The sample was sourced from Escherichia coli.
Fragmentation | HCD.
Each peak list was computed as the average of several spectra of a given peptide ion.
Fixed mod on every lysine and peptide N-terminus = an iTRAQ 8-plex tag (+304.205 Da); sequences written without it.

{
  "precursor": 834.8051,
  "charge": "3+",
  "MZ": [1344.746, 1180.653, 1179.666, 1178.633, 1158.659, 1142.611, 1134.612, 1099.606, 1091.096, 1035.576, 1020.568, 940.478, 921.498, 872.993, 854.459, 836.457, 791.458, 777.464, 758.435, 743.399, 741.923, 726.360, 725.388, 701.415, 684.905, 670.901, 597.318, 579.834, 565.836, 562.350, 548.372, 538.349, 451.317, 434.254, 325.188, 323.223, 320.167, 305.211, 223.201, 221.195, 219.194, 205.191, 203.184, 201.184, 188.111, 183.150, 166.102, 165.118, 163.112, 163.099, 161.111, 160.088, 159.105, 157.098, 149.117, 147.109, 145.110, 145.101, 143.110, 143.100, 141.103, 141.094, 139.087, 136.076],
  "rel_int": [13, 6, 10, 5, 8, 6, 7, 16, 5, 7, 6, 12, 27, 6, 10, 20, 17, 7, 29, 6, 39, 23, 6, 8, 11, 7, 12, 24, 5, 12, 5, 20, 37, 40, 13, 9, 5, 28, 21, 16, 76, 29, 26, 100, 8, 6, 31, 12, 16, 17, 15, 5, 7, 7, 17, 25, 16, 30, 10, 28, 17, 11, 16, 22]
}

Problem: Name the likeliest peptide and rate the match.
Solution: EYEKPLNVYGYSK (confidence 0.99)

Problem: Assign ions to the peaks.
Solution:
451.317	y(1)
538.349	y(2)
701.415	y(3)
758.435	y(4)
921.498	y(5)
1020.568	y(6)
1134.612	y(7)
1344.746	y(9)
434.254	b(1)
597.318	b(2)
726.360	b(3)
1158.659	b(4)
579.834	b(4)^2
684.905	b(6)^2
741.923	b(7)^2
791.458	b(8)^2
872.993	b(9)^2
325.188	int. PLN
136.076	imm. Y
305.211	cleaved tag

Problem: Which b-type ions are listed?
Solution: b1, b2, b3, b4, b6, b7, b8 and b9.